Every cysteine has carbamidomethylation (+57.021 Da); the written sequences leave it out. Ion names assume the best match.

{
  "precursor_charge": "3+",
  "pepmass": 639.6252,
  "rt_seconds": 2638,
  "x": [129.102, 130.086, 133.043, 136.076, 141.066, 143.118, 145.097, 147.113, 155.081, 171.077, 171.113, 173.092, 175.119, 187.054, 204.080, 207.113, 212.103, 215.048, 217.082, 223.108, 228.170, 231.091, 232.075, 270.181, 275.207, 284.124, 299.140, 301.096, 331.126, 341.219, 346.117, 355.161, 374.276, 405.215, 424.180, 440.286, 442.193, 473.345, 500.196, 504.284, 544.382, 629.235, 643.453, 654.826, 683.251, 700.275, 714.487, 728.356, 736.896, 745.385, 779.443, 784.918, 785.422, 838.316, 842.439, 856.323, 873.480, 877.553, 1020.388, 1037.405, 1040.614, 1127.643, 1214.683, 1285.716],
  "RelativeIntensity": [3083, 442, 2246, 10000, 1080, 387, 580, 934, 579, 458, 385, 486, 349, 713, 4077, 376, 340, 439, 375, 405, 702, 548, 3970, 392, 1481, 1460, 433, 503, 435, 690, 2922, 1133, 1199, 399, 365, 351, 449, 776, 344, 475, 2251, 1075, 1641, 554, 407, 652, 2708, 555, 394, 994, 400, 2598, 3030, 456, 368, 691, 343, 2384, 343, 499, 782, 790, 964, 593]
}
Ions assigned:
y(1) 175.12
y(6) 745.39
y(7) 873.48
y(11) 2+ 654.83
y(12) 2+ 728.36
b(2) 217.08
b(3) 331.13
C(cam) immonium 133.04
Hits: {"TDNMFCAGFKPEDTKR": 0.85}
Formula: C81H125N23O27S2
Mass error: -1.0 ppm
Matched intensity: 8%
Backbone bonds with an ion: 7 of 15
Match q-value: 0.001
Observed mass: 1915.854 Da
Residues the ladder does not order: T1-D2, C6-F9, P11-K15

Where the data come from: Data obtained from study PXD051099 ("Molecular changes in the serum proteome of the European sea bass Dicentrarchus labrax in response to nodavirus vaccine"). This one is from Dicentrarchus labrax. Peptides were generated by digestion with trypsin. Instrument for these spectra: Orbitrap Exploris 480.